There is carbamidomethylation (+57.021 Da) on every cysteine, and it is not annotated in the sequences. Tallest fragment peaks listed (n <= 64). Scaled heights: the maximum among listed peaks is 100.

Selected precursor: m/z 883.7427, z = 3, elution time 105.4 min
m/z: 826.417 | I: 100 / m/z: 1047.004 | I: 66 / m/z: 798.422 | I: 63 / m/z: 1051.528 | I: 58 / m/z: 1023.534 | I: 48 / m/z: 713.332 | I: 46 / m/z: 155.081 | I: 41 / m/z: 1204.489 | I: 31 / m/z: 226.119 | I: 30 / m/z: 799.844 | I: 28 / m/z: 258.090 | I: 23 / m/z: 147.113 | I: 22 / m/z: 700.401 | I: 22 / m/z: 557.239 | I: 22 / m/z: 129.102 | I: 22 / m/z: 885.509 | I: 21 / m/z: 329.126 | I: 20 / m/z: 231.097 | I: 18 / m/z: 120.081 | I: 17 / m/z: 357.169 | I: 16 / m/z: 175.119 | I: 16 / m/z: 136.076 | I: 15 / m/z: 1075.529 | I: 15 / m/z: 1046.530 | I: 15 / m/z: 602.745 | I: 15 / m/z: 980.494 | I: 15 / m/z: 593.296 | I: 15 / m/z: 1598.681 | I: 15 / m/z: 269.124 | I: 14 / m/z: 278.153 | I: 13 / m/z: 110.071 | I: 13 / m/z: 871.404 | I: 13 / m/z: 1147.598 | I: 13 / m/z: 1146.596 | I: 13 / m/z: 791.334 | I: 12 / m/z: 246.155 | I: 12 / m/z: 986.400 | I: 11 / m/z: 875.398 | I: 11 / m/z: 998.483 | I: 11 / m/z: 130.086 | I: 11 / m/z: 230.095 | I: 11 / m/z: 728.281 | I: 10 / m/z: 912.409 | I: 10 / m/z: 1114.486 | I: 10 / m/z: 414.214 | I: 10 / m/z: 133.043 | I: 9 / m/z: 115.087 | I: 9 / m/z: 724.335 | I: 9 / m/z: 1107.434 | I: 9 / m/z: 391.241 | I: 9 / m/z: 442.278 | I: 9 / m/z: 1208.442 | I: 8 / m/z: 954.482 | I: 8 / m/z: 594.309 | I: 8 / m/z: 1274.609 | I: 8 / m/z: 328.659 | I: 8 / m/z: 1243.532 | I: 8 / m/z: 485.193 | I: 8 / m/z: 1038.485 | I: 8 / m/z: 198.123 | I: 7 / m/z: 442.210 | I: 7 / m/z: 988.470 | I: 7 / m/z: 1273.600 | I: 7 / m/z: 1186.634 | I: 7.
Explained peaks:
  147.11 y1
  278.15 y2
  391.24 y3
  593.30 y5
  724.34 y6
  871.40 y7
  1114.49 y9
  1243.53 y10
  1598.68 y14
  799.84 y14^2
  328.66 b5^2
  713.33 b6
  357.17 b6^2
  826.42 b7
  980.49 b9
  1051.53 b10
  129.10 y1-H2O
  130.09 y1-NH3
  791.33 y14-NH3^2
  798.42 a7
  1023.53 a10
  226.12 internal-PGA
  269.12 internal-PGN
  120.08 immonium F
Peptide call: RQENQGLPGAPGNSEQDFMSDLMK, secure
Modifications: none
Calculated monoisotopic mass: 2648.1959 Da
Mass error: +3.9 ppm
Matched intensity: 51%
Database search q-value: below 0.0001
Protein match: Amyloid beta A4 precursor protein-binding family B member 1-interacting protein (Apbb1ip, Q8R5A3)
Location: 637-660
Protein's organism: Mus musculus

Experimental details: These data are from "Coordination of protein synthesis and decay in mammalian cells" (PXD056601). Biological source: Mus musculus. Digestion protease: trypsin. Fragmentation by HCD; spectra measured on Orbitrap Exploris 480.